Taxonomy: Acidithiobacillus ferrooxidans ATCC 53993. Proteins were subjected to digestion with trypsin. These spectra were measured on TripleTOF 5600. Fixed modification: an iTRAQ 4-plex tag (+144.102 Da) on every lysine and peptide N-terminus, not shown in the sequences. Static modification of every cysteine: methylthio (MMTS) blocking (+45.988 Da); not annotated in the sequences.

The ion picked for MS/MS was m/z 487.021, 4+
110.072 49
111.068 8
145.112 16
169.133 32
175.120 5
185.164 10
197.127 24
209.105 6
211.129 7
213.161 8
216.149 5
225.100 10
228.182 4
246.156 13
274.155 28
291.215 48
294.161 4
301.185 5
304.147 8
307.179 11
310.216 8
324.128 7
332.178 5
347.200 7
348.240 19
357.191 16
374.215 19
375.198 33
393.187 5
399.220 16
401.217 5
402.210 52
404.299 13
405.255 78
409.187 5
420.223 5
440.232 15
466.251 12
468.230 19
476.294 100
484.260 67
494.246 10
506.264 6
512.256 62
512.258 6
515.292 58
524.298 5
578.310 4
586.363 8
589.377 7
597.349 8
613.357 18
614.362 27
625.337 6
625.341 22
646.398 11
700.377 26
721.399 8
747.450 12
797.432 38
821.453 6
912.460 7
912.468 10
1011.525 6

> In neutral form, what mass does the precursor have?
1944.055 Da; that is (m/z − 1.00728) times 4.

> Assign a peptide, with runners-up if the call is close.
{"ETHLPVIVDPSHAGGK": "firm"}

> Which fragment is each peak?
110.072 is imm(H), 169.133 is int. PV-CO, 185.164 is int. VI-CO, 197.127 is int. PV, 209.105 is int. HA, 213.161 is int. VI, 225.100 is int. SH, 246.156 is a1, 274.155 is b1, 291.215 is y1, 307.179 is y5 2+, 347.200 is a2, 348.240 is y2, 357.191 is b2-H2O, 375.198 is b2, 393.187 is int. PSHA, 399.220 is y7 2+, 405.255 is y3, 476.294 is y4, 484.260 is a3, 494.246 is b3-H2O, 506.264 is y9 2+, 512.258 is b3, 524.298 is y14 3+, 597.349 is a4, 613.357 is y5, 625.341 is b4, 700.377 is y6, 797.432 is y7, 821.453 is b6, 912.468 is y8, 1011.525 is y9

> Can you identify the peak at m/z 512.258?
At m/z 512.258 the ion is b3, which denotes the first 3 residues (ETH), charge 1+.

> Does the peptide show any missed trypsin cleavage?
Count: 0.

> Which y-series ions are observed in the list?
y1, y2, y3, y4, y5, y6, y7, y8, y9 and y14.

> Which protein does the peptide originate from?
3-deoxy-7-phosphoheptulonate synthase (aroF, A0A2W1K5J3), residues 262 to 277; number of other genes with the same peptide: 1.